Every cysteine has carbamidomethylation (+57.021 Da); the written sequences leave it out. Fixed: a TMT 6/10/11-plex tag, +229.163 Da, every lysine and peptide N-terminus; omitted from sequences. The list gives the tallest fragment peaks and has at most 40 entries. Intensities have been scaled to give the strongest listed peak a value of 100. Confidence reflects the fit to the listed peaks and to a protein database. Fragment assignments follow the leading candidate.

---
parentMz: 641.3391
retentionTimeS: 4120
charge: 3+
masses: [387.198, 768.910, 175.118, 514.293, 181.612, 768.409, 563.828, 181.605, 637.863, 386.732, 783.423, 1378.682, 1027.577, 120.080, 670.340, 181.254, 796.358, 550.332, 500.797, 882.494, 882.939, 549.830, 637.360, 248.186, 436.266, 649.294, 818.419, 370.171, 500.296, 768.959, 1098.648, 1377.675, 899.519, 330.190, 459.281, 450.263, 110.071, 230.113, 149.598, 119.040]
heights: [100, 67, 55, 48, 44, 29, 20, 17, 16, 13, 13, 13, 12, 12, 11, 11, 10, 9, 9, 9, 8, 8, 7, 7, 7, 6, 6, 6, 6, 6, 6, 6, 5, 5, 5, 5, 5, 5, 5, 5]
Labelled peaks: 175.118 y1 +R, 387.198 y3 +PD, 649.294 y5 +FD, 796.358 y6 +F, 899.519 b6, 450.263 b6²⁺, 1027.577 b7 +Q, 514.293 b7²⁺, 563.828 b8²⁺ +V, 637.360 b9²⁺ +F, 768.409 b11²⁺ +FD, 370.171 y3-NH3, 670.340 b4-NH3, 783.423 b5-NH3, 882.494 b6-NH3, 120.080 imm F
Potential peptides:
  DREGIVQVFFDPDR (confidence 90%)
Modifications: only the fixed ones
Molecular formula: C83[13C]4H133N22[15N]O26
Explained intensity: 55%
Protein match: Aspartate--tRNA ligase (aspS, Q8XCI7)

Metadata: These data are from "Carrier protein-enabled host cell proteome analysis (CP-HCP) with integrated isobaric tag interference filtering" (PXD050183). Source species: Escherichia coli. Sample details: strain: DH5-alpha; material: cell lysate digest; medium: LB broth. The proteins were cleaved with trypsin. Mass spectrometer Orbitrap Fusion, fragmentation HCD.